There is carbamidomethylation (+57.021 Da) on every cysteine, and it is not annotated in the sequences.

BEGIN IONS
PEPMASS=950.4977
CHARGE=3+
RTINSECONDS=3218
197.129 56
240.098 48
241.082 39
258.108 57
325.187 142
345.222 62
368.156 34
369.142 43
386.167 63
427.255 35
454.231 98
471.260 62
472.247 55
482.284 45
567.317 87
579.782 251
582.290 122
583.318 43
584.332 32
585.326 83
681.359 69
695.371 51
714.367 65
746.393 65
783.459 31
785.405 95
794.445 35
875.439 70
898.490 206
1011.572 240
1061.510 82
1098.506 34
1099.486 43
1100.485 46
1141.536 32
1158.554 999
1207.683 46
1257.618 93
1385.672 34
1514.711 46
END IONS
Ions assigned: 197.129 int(PV); 240.098 int(QE-H2O); 258.108 int(QE); 325.187 int(PVQ); 345.222 y3; 368.156 int(QEQ-H2O); 386.167 int(QEQ); 427.255 int(LEAI); 454.231 b4-H2O; 472.247 b4; 482.284 y4; 567.317 b5-H2O; 579.782 y10^2; 582.290 int(PVQEQ); 585.326 b5; 681.359 int(PVQEQV); 714.367 b6; 746.393 y6; 785.405 b7; 875.439 y7; 898.490 b8; 1011.572 b9; 1061.510 y9; 1141.536 y10-NH3; 1158.554 y10; 1207.683 b11; 1257.618 y11; 1385.672 y12; 1514.711 y13
Rank 1: LDDKLEAILPVQEQVPGEEYTHGLR
ID confidence: confident
Chemical formula: C126H201N33O42
Monoisotopic mass: 2848.4607 Da
Bonds covered: 16 of 24
Precursor neutral mass: 2848.471 Da
Residues the ladder does not order: L1-K4, P10-V11, G17-E18, Y20-T21, G23-R25

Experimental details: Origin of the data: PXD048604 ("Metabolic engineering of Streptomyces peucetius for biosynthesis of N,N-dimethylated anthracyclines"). The sample was taken from Streptomyces peucetius subsp. caesius. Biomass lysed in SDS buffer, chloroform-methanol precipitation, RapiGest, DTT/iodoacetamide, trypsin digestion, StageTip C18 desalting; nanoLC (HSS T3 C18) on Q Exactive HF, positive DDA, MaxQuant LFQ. Proteins were digested with trypsin. Instrument: Q Exactive HF, HCD.